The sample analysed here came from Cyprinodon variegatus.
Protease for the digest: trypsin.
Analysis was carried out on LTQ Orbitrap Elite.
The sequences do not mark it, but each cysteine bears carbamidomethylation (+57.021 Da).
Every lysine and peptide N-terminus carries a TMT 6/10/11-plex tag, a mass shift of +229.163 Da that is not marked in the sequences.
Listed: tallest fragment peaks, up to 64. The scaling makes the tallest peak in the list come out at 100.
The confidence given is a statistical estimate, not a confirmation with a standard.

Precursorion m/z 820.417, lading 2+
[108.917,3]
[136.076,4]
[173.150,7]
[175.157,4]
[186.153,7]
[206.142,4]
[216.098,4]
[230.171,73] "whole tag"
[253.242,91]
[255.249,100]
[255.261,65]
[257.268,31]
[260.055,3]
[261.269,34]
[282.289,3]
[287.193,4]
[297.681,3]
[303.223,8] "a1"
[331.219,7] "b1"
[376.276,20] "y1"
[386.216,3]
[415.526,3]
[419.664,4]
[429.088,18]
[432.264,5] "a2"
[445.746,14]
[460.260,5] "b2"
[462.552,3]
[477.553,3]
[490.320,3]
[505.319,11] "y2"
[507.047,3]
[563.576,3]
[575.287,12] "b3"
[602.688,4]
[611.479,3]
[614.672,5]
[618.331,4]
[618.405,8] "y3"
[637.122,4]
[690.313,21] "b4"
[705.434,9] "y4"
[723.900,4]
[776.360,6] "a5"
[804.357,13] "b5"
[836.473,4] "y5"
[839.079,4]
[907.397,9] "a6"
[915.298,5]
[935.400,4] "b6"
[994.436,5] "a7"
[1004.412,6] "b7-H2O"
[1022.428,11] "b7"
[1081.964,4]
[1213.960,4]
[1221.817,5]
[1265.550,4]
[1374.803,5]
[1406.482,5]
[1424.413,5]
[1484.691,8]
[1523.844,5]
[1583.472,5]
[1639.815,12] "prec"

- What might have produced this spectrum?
    TEDDNMSLEK (99%)